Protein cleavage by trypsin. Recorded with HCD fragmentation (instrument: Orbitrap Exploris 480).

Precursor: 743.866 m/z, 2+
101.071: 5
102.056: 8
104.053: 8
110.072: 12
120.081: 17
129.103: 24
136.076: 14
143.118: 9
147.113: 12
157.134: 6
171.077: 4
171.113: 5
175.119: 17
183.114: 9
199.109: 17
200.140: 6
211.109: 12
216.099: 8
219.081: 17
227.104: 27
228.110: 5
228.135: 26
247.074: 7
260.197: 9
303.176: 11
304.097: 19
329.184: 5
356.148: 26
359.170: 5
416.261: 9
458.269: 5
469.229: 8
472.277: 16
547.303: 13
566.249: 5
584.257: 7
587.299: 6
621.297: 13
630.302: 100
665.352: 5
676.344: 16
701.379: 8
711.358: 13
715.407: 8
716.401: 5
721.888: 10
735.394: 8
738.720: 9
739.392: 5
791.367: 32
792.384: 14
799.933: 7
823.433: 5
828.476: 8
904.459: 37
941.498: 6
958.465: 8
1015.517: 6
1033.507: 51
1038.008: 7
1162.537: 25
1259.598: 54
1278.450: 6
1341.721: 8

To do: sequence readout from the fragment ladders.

Precursor m/z 743.866 at 2+ works out to 1485.717 Da neutral mass.

Reading the y ions from the C-terminus, with water plus a proton (19.018) as the start:
y1 175.119: +156.101 = R
y 303.176: +128.057 = a gap that could be Q, or A + G
y 416.261: +113.085 = L/I
y 547.303: +131.042 = M
y 676.344: +129.041 = E
y 791.367: +115.023 = D
y 904.459: +113.092 = L/I
y 1033.507: +129.048 = E
y 1162.537: +129.030 = E
y 1259.598: +97.061 = P
Gap between the last y ion and the whole peptide (MH+): 227.13 = a gap that could be A + R, or L/I + N, or Q + V

Putting the steps together: <gap 227.13>PEELDEML<gap 128.057>R. This is not a full sequence. Read L as L or I.

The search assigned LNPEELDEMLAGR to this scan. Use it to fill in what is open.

227.13 = LN (calculated 227.127)
128.057 = AG (calculated 128.059)
Calculated mass 1485.713 Da; observed 1485.717 Da.

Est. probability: 0.99
Fragment ions:
175.12  y1
303.18  y3
416.26  y4
547.30  y5
676.34  y6
791.37  y7
904.46  y8
1033.51  y9
1162.54  y10
1259.60  y11
630.30  y11^2+
228.14  b2
621.30  y11-H2O^2+
211.11  b2-NH3
566.25  b5-NH3
200.14  a2
199.11  int PE-CO
227.10  int PE
356.15  int PEE
469.23  int PEEL
584.26  int PEELD
102.06  immonium E
104.05  immonium M
228.11  int PE iso1